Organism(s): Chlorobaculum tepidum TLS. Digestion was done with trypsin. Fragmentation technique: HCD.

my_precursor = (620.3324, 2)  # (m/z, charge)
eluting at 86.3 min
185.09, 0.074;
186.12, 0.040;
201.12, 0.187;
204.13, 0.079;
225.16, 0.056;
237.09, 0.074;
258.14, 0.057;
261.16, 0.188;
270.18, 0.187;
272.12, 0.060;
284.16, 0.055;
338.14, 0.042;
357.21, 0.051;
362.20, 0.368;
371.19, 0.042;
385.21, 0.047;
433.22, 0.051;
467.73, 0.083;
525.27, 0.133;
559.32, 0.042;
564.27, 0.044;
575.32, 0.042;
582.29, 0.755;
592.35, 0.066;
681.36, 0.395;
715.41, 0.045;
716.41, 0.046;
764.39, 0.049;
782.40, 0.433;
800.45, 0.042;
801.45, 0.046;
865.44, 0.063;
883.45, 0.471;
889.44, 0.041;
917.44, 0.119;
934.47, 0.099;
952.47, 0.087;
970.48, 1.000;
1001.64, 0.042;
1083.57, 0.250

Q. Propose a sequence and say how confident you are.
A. GVLSTTVGYTGGK (0.99)

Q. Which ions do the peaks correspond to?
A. y2-H2O (186.12), int. LS (201.12), y2 (204.13), int. TVG (258.14), y3 (261.16), b3 (270.18), b4 (357.21), y4 (362.20), y9-H2O++ (433.22), y5 (525.27), y6-H2O (564.27), y6 (582.29), y7 (681.36), b8 (715.41), y8-H2O (764.39), y8 (782.40), y9-H2O (865.44), y9 (883.45), y10-H2O (952.47), y10 (970.48), y11 (1083.57)

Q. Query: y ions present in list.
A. y2, y3, y4, y5, y6, y7, y8, y9, y10 and y11.

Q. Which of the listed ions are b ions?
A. b3, b4 and b8.